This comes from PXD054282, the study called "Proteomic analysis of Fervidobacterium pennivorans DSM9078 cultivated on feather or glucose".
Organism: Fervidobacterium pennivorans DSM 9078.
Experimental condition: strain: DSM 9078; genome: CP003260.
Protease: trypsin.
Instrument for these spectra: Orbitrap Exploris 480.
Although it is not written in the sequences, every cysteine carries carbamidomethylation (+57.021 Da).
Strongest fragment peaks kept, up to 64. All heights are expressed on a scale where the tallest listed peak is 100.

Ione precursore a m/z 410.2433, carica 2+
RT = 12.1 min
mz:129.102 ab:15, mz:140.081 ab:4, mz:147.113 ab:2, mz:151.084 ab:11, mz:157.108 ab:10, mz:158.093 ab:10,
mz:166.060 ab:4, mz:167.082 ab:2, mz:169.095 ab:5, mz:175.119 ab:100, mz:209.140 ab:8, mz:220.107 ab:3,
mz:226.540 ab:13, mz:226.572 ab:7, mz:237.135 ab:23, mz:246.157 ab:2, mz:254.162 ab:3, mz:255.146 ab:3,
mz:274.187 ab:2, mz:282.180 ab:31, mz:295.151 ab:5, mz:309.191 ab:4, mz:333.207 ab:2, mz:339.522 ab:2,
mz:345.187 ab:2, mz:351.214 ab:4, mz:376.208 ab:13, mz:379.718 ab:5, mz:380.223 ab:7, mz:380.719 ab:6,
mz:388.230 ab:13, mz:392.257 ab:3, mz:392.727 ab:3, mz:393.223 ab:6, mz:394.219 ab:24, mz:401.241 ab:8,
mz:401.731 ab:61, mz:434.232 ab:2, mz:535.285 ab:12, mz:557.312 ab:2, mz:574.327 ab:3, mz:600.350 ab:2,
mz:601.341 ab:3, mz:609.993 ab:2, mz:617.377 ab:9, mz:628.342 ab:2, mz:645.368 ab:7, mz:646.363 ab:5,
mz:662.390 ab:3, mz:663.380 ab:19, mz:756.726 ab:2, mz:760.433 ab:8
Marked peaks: 157.108 = y1-H2O+ | 158.093 = y1-NH3+ | 175.119 = y1+ | 246.157 = y2+ | 401.241 = p-H2O++ | 401.731 = p-NH3++ | 434.232 = y4+ | 535.285 = y5+ | 557.312 = b5-NH3+ | 574.327 = b5+ | 617.377 = a6+ | 628.342 = b6-NH3+ | 645.368 = b6+ | 646.363 = y6-NH3+ | 663.380 = y6+
What it could be:
1. RKTSTAR | 98%
Formula: C32H62N14O11; Error: -0.2 ppm; Share of listed intensity explained: 50%; Protein match: Small ribosomal subunit protein uS9 (rpsI, H9U9R5); Location: 11-17; Stretches of unproven order: S4-T5